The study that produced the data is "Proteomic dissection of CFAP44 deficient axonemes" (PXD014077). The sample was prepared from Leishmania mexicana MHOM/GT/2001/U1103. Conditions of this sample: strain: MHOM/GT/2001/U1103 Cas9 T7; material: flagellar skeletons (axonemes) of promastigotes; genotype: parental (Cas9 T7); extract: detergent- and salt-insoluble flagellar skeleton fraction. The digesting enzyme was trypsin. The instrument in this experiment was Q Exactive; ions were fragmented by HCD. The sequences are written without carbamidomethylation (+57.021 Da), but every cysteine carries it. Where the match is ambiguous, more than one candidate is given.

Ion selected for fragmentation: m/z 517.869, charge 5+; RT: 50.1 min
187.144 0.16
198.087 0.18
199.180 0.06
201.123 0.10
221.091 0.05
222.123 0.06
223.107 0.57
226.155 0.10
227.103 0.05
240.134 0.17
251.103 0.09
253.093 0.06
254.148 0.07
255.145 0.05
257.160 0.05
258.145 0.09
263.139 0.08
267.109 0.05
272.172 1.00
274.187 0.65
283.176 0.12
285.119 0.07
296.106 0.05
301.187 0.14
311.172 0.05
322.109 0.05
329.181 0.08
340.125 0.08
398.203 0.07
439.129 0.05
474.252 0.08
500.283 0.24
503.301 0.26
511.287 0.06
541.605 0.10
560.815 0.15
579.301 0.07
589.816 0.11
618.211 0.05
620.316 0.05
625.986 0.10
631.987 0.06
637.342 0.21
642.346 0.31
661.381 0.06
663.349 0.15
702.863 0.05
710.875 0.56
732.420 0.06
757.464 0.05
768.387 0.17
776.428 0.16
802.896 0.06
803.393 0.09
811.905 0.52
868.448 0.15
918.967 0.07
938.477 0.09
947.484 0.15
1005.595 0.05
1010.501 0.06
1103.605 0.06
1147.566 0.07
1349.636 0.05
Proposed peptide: GTGIISYGTLSDHYDVLRHPEVR, 99%
PTMs: none
Formula: C114H177N33O36
Cleavages seen: 13 of 22
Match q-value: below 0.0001
From protein: EF-hand domain-containing protein (LMXM_06_0220, E9AKQ0)
Location: 125-147
Taxon: Leishmania mexicana
Observed mass: 2584.309 Da
Stretches of unproven order: G1-I4, I5-Y7, V16-R18, P20-E21, V22-R23
Annotation: y2 274.187, y4 500.283, y5 637.342, y8 1005.595, y8^2 503.301, y9^2 560.815, y10^2 642.346, y11^2 710.875, y11^3 474.252, y12^2 768.387, y13^2 811.905, y13^3 541.605, y14^2 868.448, y14^3 579.301, y15^2 918.967, y16^2 947.484, y16^3 631.987, b4 329.181, y2-NH3 257.160, y5-NH3 620.316, y13-H2O^2 802.896, y13-NH3^2 803.393, y16-H2O^2 938.477, b3-H2O 198.087, b4-H2O 311.172, b6-H2O 511.287, b12-H2O 1147.566, a4 301.187, internal-IS 201.123, internal-YG 221.091, internal-SY-CO 223.107, internal-PE 227.103, internal-SY 251.103, internal-DH 253.093, internal-SDH 340.125